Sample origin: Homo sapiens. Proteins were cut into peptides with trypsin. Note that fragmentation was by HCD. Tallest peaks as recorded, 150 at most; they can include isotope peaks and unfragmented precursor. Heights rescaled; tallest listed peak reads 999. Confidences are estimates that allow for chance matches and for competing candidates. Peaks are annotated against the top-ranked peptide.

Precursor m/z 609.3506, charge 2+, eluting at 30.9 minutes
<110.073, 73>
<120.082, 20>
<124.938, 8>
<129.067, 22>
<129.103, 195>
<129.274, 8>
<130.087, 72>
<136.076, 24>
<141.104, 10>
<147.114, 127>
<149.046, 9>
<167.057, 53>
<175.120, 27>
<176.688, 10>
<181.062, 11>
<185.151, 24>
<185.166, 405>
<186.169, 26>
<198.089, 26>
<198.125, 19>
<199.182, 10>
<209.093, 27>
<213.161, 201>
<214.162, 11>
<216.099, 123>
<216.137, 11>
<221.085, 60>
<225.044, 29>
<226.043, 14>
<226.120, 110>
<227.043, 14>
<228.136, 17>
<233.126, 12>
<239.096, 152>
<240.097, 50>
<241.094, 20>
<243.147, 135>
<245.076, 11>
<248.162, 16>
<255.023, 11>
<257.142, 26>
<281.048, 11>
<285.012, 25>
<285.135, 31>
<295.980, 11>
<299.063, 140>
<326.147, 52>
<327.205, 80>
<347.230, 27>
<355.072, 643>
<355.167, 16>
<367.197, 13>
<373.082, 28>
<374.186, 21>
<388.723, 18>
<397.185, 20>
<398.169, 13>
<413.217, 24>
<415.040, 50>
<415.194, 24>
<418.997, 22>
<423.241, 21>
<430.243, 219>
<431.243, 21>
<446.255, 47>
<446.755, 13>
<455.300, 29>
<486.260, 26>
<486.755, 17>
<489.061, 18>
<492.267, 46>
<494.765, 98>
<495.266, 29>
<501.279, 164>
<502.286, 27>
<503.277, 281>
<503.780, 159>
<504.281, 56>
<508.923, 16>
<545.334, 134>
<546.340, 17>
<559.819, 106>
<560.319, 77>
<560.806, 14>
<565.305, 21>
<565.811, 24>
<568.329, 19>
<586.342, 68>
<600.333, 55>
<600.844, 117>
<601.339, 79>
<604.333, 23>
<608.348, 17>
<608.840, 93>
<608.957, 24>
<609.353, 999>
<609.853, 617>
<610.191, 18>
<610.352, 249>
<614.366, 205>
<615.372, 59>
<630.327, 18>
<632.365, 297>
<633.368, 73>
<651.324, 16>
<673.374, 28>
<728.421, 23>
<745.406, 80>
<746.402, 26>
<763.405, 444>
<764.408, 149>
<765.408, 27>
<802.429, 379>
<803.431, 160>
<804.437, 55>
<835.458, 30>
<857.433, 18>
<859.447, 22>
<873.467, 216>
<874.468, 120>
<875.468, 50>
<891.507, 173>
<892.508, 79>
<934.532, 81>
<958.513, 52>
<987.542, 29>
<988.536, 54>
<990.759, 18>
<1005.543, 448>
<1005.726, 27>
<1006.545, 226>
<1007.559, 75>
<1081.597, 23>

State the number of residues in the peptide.
11 residues in total.

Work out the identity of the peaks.
mz,ion
147.114,y1
347.230,y3
545.334,y5
632.365,y6
763.405,y7
891.507,y8
446.255,y8 2+
1005.543,y9
503.277,y9 2+
559.819,y10 2+
213.161,b2
327.205,b3
455.300,b4
586.342,b5
673.374,b6
958.513,b9
129.103,y1-H2O
130.087,y1-NH3
987.542,y9-H2O
494.765,y9-NH3 2+
568.329,b5-H2O
185.166,a2
600.844,p-NH3 2+
609.353,p 2+
228.136,int. IN
243.147,int. NK
374.186,int. NKM
186.169,a2 iso1
214.162,b2 iso1
446.755,y8 2+ iso1
495.266,y9-NH3 2+ iso1
503.780,y9 2+ iso1
504.281,y9 2+ iso2
546.340,y5 iso1
560.319,y10 2+ iso1
609.853,p 2+ iso1
610.352,p 2+ iso2
633.368,y6 iso1
764.408,y7 iso1
765.408,y7 iso2
892.508,y8 iso1
1006.545,y9 iso1

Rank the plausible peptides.
VINKMSPTSLK
Confidence in the match: very strong, 99%

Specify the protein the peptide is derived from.
3-hydroxyisobutyryl-CoA hydrolase, mitochondrial (HIBCH, Q6NVY1), residues 298 to 308.